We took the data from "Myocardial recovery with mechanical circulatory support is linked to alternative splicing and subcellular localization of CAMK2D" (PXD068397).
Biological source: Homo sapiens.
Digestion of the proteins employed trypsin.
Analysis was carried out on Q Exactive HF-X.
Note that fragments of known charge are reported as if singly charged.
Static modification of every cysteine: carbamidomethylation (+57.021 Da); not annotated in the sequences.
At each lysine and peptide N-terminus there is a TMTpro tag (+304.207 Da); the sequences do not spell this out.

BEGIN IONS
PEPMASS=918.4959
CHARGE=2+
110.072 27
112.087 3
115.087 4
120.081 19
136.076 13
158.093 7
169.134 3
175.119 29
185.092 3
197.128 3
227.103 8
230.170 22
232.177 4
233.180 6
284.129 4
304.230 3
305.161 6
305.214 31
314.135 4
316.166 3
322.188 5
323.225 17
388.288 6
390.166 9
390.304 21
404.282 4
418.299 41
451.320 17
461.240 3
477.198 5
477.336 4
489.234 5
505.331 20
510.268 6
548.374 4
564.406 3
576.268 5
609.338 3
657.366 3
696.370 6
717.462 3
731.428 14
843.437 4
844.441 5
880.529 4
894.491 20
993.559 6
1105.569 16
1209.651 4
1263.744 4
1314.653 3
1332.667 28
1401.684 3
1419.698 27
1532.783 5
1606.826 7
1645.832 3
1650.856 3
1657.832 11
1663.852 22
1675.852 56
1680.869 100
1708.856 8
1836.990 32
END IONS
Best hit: LSPEYVFSVSTFR (prob. 99%)
Chemical formula: C80[13C]7H131N17[15N]2O24
Precursor error: -0.9 ppm
Matched intensity: 39%
Protein match: Collagen alpha-3(VI) chain (COL6A3, P12111)
Organism: Homo sapiens
Observed mass: 1834.977 Da
Termini: one end was not made by the enzyme
Annotation: 112.087 (Imm-R-NH3); 120.081 (Imm-F); 136.076 (Imm-Y); 158.093 (y_1-NH3); 175.119 (y_1); 305.161 (y_2-NH3); 305.214 (cleaved tag); 314.135 (int SPE); 322.188 (y_2); 390.166 (int PEY); 390.304 (a_1); 418.299 (b_1); 477.198 (int SPEY); 477.336 (a_2); 489.234 (int PEYV); 505.331 (b_2); 510.268 (y_4); 609.338 (y_5); 696.370 (y_6); 731.428 (b_4); 843.437 (y_7); 894.491 (b_5); 993.559 (b_6); 1105.569 (y_9); 1209.651 (b_8-H2O)